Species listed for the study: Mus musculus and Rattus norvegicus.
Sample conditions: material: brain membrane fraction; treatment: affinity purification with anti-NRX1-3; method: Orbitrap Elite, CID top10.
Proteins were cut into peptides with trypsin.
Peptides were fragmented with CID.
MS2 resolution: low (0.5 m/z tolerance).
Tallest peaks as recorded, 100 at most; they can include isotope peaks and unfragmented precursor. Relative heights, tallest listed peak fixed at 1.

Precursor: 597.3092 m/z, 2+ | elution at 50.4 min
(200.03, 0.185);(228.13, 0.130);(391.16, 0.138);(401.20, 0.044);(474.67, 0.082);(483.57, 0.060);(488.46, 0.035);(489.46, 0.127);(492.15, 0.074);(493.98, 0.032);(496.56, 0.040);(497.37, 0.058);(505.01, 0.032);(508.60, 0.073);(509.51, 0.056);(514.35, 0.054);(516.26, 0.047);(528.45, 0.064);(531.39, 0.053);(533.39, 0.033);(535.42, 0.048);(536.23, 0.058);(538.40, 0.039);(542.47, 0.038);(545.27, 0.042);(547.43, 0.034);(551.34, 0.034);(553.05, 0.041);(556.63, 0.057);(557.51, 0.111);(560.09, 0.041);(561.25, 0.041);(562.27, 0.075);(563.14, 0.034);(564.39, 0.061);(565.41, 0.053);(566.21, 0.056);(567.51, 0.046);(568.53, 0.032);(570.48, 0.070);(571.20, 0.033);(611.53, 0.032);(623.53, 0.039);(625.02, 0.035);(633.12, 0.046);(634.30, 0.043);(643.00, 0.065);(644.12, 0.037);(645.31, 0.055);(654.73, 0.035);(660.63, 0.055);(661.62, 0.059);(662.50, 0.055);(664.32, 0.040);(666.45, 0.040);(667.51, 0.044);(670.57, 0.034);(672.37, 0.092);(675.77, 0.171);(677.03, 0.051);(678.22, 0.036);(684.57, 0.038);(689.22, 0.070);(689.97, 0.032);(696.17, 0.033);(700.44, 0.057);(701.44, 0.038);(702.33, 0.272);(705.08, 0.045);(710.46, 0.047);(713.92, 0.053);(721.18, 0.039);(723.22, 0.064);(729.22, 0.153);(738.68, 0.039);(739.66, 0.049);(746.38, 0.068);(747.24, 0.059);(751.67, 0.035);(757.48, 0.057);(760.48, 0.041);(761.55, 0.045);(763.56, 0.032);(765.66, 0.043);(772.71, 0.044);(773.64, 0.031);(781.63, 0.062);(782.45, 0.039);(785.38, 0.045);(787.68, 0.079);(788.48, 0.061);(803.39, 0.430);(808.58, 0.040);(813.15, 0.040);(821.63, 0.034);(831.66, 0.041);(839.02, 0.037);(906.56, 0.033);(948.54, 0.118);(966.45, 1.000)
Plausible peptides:
#1 NIYTGEDILR (prob. 99%)
Modifications: none
Chemical formula: C52H84N14O18
Mass error: -4.1 ppm
Matched intensity: 37%
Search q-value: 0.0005
Fragment assignments: 200.03 is a2; 228.13 is b2; 391.16 is b3; 401.20 is y3; 474.67 is y8-H2O^2; 492.15 is b4; 516.26 is y4; 645.31 is y5; 702.33 is y6; 785.38 is y7-H2O; 803.39 is y7; 948.54 is y8-H2O; 966.45 is y8